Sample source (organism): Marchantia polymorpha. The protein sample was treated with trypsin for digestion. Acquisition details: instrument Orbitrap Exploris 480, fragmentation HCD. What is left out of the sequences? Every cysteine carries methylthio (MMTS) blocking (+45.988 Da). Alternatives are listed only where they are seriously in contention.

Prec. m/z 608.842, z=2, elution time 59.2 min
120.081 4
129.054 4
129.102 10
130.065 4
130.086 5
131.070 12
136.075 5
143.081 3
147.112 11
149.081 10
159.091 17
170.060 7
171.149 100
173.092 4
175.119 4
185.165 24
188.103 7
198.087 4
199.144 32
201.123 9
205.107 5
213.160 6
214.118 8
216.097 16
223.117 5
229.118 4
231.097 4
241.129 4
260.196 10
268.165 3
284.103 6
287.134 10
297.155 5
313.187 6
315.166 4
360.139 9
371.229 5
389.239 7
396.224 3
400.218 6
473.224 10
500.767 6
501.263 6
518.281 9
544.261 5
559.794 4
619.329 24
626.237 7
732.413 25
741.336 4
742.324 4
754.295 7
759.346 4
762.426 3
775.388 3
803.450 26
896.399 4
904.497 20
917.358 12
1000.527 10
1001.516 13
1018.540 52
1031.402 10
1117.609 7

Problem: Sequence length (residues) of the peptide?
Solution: It has 11 residues.

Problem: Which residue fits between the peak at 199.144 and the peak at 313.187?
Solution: A difference of 114.043 is observed; it matches asparagine (N), residue mass 114.043.

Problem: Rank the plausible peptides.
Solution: {"VVNTALTEEIK": "99%"}

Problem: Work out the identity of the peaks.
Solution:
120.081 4 unknown
129.054 4 unknown
129.102 10 y1-H2O
130.065 4 unknown
130.086 5 y1-NH3
131.070 12 unknown
136.075 5 unknown
143.081 3 unknown
147.112 11 y1
149.081 10 unknown
159.091 17 unknown
170.060 7 unknown
171.149 100 a2
173.092 4 int TA
175.119 4 unknown
185.165 24 unknown
188.103 7 int NT-CO
198.087 4 int NT-H2O
199.144 32 b2
201.123 9 unknown
205.107 5 unknown
213.160 6 unknown
214.118 8 int VN
216.097 16 int NT
223.117 5 unknown
229.118 4 unknown
231.097 4 int TE
241.129 4 unknown
260.196 10 y2
268.165 3 unknown
284.103 6 unknown
287.134 10 int NTA
297.155 5 int VNT-H2O
313.187 6 b3
315.166 4 int VNT
360.139 9 int TEE
371.229 5 y3-H2O
389.239 7 y3
396.224 3 b4-H2O
400.218 6 int NTAL
473.224 10 int LTEE
500.767 6 y9-H2O++
501.263 6 unknown
518.281 9 y4
544.261 5 unknown
559.794 4 unknown
619.329 24 y5
626.237 7 unknown
732.413 25 y6
741.336 4 unknown
742.324 4 unknown
754.295 7 unknown
759.346 4 unknown
762.426 3 unknown
775.388 3 unknown
803.450 26 y7
896.399 4 unknown
904.497 20 y8
917.358 12 unknown
1000.527 10 y9-H2O
1001.516 13 y9-NH3
1018.540 52 y9
1031.402 10 unknown
1117.609 7 y10

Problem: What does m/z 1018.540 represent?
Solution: Identity of m/z 1018.540: y9 - the last 9 residues (NTALTEEIK), charge 1+.

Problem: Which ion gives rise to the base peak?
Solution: The peak at m/z 171.149 is a2: the first 2 residues (VV), charge 1+, minus CO.

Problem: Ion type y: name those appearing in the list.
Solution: y1, y2, y3, y4, y5, y6, y7, y8, y9 and y10.

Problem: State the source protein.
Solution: BolA-like protein (AXG93_146s1190, A0A176W7S2), residues 54 to 64.